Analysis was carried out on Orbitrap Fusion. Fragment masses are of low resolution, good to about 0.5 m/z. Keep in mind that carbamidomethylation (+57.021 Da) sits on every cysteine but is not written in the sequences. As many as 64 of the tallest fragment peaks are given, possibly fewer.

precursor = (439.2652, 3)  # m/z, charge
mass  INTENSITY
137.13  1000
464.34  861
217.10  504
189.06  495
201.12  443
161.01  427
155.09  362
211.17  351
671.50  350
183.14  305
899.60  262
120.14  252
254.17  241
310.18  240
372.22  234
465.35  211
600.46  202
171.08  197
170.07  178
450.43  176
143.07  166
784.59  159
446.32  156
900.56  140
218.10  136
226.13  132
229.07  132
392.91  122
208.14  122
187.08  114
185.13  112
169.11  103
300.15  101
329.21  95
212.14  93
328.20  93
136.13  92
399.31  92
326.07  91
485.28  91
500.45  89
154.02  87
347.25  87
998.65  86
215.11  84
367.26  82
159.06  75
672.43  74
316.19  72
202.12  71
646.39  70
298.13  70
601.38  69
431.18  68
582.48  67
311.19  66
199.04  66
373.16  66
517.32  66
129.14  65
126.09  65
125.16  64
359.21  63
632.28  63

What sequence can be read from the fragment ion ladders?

The precursor at m/z 439.2652 with charge 3+ has a neutral mass of 1314.774 Da.

y series | from C-terminus | start H2O + H+ (19.018):
y(n) 155.09: +136.07 = a stretch that the mass alone does not identify
y(n) 254.17: +99.08 = V
y(n) 367.26: +113.09 = L/I
y(n) 464.34: +97.08 = P
y(n) 600.46: +136.12 = a stretch that the mass alone does not identify
y(n) 671.50: +71.04 = A
y(n) 784.59: +113.09 = L/I
y(n) 899.60: +115.01 = D
y(n) 998.65: +99.05 = V
From the end of the y ladder to the whole peptide (MH+): 317.13 = a gap that fits M + W (order open)

From these steps alone: <gap 317.13>VDLA<gap 136.12>PLV<gap 136.07>. Each L may be isoleucine.

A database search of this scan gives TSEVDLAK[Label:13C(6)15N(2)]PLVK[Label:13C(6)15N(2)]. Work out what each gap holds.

317.13: TSE, 317.122 by calculation
136.12: K[Label:13C(6)15N(2)], 136.109 by calculation
136.07: K[Label:13C(6)15N(2)], 136.109 by calculation
The whole peptide comes to 1314.773 Da, against 1314.774 measured.

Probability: 99%
Marked peaks: 137.13 y1-18, 464.34 y4, 189.06 b2, 161.01 a2, 155.09 y1, 671.50 y6, 899.60 y8, 254.17 y2, 465.35 y4 M+1, 600.46 y5, 171.08 b2-18, 450.43 y8^2, 784.59 y7, 446.32 y4-18, 900.56 y8 M+1, 392.91 y7^2, 300.15 b3-18, 998.65 y9, 367.26 y3, 672.43 y6 M+1, 601.38 y5 M+1, 582.48 y5-18